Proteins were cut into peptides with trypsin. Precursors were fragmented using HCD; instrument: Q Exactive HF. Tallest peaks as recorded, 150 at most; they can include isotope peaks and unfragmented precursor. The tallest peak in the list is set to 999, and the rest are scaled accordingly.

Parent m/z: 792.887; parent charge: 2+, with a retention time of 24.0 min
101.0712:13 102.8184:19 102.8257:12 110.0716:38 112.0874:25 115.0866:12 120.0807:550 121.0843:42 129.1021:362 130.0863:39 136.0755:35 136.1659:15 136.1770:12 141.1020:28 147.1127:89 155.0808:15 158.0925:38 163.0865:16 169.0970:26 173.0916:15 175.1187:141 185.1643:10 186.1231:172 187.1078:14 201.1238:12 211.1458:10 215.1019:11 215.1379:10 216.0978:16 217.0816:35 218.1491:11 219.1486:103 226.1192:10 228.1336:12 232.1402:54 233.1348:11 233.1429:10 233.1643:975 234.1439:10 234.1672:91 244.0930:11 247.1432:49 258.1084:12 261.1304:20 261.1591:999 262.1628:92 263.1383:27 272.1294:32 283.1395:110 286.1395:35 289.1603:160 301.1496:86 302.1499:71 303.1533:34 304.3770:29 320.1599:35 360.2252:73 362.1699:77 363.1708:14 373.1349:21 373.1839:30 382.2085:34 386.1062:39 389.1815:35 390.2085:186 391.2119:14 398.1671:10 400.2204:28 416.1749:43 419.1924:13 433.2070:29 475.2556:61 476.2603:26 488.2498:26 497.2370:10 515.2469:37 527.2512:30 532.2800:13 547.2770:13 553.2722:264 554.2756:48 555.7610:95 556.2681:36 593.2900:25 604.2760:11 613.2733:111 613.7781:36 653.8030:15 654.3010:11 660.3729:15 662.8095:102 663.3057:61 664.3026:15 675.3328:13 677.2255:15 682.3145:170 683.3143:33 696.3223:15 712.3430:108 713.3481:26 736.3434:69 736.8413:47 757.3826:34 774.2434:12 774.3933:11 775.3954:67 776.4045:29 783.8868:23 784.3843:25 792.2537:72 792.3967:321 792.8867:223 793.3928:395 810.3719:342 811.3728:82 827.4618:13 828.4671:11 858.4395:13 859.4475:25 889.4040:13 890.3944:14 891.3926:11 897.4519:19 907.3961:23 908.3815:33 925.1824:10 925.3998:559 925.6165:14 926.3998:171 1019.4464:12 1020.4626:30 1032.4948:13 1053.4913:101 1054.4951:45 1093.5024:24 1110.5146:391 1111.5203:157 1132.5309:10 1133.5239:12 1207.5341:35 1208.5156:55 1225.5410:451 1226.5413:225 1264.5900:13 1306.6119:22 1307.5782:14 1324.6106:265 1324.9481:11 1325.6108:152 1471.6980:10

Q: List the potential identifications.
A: LFVDGKDQEYTGGR [very strong, 99%]

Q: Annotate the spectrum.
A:
- 101.0712: imm. Q
- 112.0874: imm. R-NH3
- 120.0807: imm. F
- 121.0843: imm. F M+1
- 136.0755: imm. Y
- 158.0925: y1-NH3
- 175.1187: y1
- 186.1231: int GK
- 187.1078: int VD-CO
- 215.1019: int VD
- 216.0978: int TGG
- 219.1486: int FV-CO
- 232.1402: y2
- 233.1429: y2 M+1
- 233.1643: a2
- 234.1672: a2 M+1
- 244.0930: int DQ
- 247.1432: int FV
- 258.1084: int QE
- 261.1591: b2
- 262.1628: b2 M+1
- 289.1603: y3
- 301.1496: int DGK
- 360.2252: b3
- 362.1699: int FVD
- 363.1708: int FVD M+1
- 373.1349: int DQE
- 373.1839: y4-NH3
- 390.2085: y4
- 391.2119: y4 M+1
- 400.2204: int VDGK
- 416.1749: int DGKD
- 419.1924: int FVDG
- 475.2556: b4
- 476.2603: b4 M+1
- 527.2512: y9 2+
- 532.2800: b5
- 553.2722: y5
- 554.2756: y5 M+1
- 555.7610: y10 2+
- 613.2733: y11 2+
- 613.7781: y11 2+ M+1
- 653.8030: y12-H2O 2+
- 654.3010: y12-H2O 2+ M+1
- 660.3729: b6
- 662.8095: y12 2+
- 663.3057: y12 2+ M+1
- 682.3145: y6
- 683.3143: y6 M+1
- 736.3434: y13 2+
- 736.8413: y13 2+ M+1
- 757.3826: b7-H2O
- 775.3954: b7
- 776.4045: b7 M+1
- 783.8868: precursor-H2O 2+
- 784.3843: precursor-H2O 2+ M+1
- 792.8867: precursor 2+
- 793.3928: precursor 2+ M+1
- 810.3719: y7
- 811.3728: y7 M+1
- 907.3961: y8-H2O
- 925.3998: y8
- 926.3998: y8 M+1
- 1032.4948: b9
- 1053.4913: y9
- 1054.4951: y9 M+1
- 1110.5146: y10
- 1111.5203: y10 M+1
- 1207.5341: y11-H2O
- 1208.5156: y11-NH3
- 1225.5410: y11
- 1226.5413: y11 M+1
- 1307.5782: y12-NH3
- 1324.6106: y12
- 1325.6108: y12 M+1

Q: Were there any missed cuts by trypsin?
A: Missed cleavage count: 1; located after K6.

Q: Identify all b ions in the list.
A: b2, b3, b4, b5, b6, b7 and b9.

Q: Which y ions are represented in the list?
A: y1, y2, y3, y4, y5, y6, y7, y8, y9, y10, y11, y12 and y13.